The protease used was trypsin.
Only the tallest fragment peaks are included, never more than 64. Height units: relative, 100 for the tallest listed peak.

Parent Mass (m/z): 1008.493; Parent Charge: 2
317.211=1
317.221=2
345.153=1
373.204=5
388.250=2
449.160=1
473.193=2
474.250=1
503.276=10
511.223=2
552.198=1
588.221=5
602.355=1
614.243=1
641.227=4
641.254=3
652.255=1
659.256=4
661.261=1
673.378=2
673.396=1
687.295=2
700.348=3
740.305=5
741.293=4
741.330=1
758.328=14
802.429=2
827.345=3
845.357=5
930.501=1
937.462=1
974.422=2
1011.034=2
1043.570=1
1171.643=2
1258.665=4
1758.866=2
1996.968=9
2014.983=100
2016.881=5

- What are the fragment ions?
  317.221: y3, 388.250: y4, 503.276: y5, 602.355: y6, 673.396: y7, 802.429: y8, 930.501: y9, 1043.570: y10, 1171.643: y12, 1258.665: y13, 937.462: y19^2+, 473.193: b5, 588.221: b6, 659.256: b7, 758.328: b8, 845.357: b9, 641.254: b7-18, 741.293: b8-17, 827.345: b9-18

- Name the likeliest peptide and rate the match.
  AANSEDAVSGALQEAVDAGIK
Estimated confidence: very high

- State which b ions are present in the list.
  b5, b6, b7, b8 and b9.

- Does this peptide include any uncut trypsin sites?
  Zero missed sites.

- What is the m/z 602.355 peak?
  At m/z 602.355 the ion is y6, which denotes the last 6 residues (VDAGIK), charge 1+.